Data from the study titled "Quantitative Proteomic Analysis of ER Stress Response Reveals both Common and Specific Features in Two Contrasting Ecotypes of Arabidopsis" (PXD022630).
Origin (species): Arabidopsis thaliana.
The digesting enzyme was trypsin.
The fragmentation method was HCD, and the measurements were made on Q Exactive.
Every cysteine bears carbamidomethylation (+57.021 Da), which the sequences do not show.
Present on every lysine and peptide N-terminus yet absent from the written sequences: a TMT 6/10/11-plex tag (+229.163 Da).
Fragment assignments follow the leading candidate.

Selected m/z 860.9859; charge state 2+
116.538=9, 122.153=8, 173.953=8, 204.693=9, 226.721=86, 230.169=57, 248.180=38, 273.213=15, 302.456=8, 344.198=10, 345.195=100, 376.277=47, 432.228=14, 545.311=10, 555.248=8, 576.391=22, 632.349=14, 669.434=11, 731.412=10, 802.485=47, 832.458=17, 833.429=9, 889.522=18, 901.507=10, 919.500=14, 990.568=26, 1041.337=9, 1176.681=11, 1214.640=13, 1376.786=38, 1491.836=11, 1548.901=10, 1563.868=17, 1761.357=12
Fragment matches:
  376.277 y1+ +K
  576.391 y3+ +SI
  802.485 y5+ +PE
  889.522 y6+ +S
  990.568 y7+ +T
  1176.681 y9+ +SV
  1376.786 y11+ +SL
  345.195 b1+ +N[Deamidated]
  432.228 b2+ +S
  545.311 b3+ +L
  632.349 b4+ +S
  731.412 b5+ +V
  832.458 b6+ +T
  919.500 b7+ +S
  230.169 tag ion
What it could be: {"N[Deamidated]SLSVTSPESIK": "secure"}
PTMs: deamidation on N1 | Molecular formula: C69[13C]8H131N15[15N]2O26 | Monoisotopic mass: 1719.9660 Da | Mass error: -5.1 ppm | Bonds covered: 9 of 11 | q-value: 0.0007 | Neutral mass: 1719.957 Da